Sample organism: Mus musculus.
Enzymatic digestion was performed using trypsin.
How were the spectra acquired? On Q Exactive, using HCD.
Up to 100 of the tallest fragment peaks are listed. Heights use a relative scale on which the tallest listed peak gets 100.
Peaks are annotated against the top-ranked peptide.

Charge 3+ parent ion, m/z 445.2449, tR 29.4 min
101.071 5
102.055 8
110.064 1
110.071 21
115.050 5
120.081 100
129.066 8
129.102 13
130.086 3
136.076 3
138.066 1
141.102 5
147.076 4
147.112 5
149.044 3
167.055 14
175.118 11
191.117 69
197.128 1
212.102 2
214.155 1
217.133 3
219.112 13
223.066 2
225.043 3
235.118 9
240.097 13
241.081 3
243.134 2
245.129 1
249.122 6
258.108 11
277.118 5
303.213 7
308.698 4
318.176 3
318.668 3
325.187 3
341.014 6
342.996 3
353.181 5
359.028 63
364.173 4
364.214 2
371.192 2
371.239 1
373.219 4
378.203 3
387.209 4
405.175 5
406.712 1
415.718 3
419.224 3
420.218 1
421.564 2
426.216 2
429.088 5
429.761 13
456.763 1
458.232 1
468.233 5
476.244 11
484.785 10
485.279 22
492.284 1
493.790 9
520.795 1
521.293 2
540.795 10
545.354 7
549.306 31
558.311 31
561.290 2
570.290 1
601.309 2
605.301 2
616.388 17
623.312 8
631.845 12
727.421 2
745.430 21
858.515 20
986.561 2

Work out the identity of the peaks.
y1 +R	175.12
y2 +K	303.21
y3 +K(+114.04)	545.35
y4 +A	616.39
y4++	308.70
y5 +E	745.43
y5++	373.22
y6 +L	858.52
y6++	429.76
y7++ +Q	493.79
y8++ +E	558.31
y9++ +F	631.85
y9+++	421.56
b2 +AF	219.11
y5-H2O	727.42
y5-H2O++	364.21
y7-H2O++	484.79
y7-NH3++	485.28
y8-H2O++	549.31
a2	191.12
internal-EQ-H2O	240.10
internal-LE	243.13
internal-FE-CO	249.12
internal-EQ	258.11
internal-FE	277.12
internal-EQL-H2O	353.18
internal-EQL	371.19
internal-K(+114.04)K	371.24
internal-FEQ	405.18
imm(Q)	101.07
imm(E)	102.06
imm(F)	120.08

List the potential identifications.
1) AFEQLEAK(+114.04)KR, probability 95%